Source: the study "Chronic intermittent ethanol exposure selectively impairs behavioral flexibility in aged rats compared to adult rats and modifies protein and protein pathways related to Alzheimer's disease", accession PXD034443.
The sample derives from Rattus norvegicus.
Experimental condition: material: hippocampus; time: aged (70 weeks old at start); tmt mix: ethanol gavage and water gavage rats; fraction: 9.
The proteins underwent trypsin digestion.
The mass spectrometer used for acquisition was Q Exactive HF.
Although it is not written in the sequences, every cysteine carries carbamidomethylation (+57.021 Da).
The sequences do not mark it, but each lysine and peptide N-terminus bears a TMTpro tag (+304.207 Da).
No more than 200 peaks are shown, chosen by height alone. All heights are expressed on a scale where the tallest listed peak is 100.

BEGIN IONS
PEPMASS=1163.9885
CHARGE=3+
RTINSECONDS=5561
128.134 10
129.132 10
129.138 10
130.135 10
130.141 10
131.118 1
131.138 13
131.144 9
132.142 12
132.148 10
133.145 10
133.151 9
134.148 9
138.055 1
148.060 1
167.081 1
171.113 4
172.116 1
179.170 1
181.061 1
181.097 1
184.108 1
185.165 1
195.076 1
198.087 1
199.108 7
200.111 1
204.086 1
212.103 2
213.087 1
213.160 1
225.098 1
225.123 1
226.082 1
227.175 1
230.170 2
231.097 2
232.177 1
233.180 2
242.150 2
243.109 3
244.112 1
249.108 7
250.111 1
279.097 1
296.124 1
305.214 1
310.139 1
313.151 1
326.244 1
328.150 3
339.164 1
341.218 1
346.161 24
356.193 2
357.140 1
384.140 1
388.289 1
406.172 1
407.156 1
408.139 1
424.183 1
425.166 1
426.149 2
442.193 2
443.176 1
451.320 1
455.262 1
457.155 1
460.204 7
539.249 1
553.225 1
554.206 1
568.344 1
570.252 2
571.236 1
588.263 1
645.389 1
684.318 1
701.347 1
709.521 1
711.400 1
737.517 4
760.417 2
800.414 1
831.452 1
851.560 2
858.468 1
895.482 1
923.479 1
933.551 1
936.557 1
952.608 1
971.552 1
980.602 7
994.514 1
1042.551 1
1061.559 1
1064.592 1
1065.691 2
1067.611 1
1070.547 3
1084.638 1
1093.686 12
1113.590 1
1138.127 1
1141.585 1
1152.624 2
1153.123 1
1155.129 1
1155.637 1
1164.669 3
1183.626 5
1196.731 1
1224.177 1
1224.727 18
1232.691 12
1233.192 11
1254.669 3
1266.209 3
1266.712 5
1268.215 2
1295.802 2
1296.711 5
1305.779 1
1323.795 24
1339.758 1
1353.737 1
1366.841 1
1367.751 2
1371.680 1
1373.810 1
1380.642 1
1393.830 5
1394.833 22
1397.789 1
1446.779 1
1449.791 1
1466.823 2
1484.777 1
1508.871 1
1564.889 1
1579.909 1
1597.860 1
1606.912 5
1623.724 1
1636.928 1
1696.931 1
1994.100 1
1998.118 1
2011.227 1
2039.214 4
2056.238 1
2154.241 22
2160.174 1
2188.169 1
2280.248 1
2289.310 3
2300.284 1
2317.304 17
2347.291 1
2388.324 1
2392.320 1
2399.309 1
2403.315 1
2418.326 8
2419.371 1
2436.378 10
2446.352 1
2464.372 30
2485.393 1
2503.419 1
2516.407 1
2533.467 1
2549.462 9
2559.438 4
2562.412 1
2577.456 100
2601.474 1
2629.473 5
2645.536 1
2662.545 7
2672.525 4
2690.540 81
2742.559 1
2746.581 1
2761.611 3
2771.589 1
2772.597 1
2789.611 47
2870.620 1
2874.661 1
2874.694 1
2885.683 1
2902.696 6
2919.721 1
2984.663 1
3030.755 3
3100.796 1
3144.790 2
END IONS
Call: KNEIMVAPDKDYFLIVIQNPTE (prob. 99%)
Monoisotopic mass: 3488.9411 Da
Precursor error: +0.7 ppm
Stretches of unproven order: P8-D9
Marked peaks: 128.134 reporter ion; 129.132 reporter ion; 129.138 reporter ion; 130.135 reporter ion; 130.141 reporter ion; 131.138 reporter ion; 131.144 reporter ion; 132.142 reporter ion; 132.148 reporter ion; 133.145 reporter ion; 133.151 reporter ion; 134.148 reporter ion; 148.060 y1; 171.113 internal-VA; 172.116 internal-VA 13C; 181.097 internal-PT-H2O; 184.108 internal-NP-CO; 185.165 internal-IV-CO; 199.108 internal-PT; 200.111 internal-PT 13C; 212.103 internal-NP; 213.087 internal-PD; 213.160 internal-IV; 227.175 internal-LI; 231.097 y2-H2O; 242.150 internal-IQ; 243.109 internal-QN; 244.112 internal-QN 13C; 249.108 y2; 250.111 y2 13C; 279.097 internal-DY; 305.214 whole tag; 313.151 internal-NPT; 326.244 internal-LIV; 328.150 y3-H2O; 341.218 internal-VIQ; 346.161 y3; 356.193 internal-IQN; 442.193 y4-H2O; 443.176 y4-NH3; 455.262 internal-VIQN; 460.204 y4; 539.249 internal-DYFL; 570.252 y5-H2O; 571.236 y5-NH3; 588.263 y5; 645.389 internal-PDK; 684.318 y6-NH3; 701.347 y6; 709.521 a1; 711.400 internal-KDY; 737.517 b1; 760.417 internal-PDKD; 800.414 y7; 851.560 b2; 858.468 internal-KDYF; 895.482 y8-H2O; 923.479 internal-PDKDY; 952.608 a3; 980.602 b3; 1065.691 a4; 1070.547 internal-PDKDYF; 1093.686 b4; 1196.731 a5; 1224.177 b13-NH3^2; 1224.727 b5; 1232.691 b13^2; 1233.192 b13^2 13C; 1295.802 a6; 1305.779 b6-H2O; 1323.795 b6; 1366.841 a7; 1394.833 b7; 1606.912 b9; 2011.227 a10; 2039.214 b10; 2154.241 b11; 2289.310 a12; 2300.284 b12-NH3; 2317.304 b12; 2436.378 a13; 2446.352 b13-H2O; 2464.372 b13; 2549.462 a14; 2559.438 b14-H2O; 2577.456 b14; 2662.545 a15; 2672.525 b15-H2O; 2690.540 b15; 2761.611 a16; 2771.589 b16-H2O; 2772.597 b16-H2O 13C; 2789.611 b16; 2874.694 a17; 2885.683 b17-NH3; 2902.696 b17; 3030.755 b18; 3144.790 b19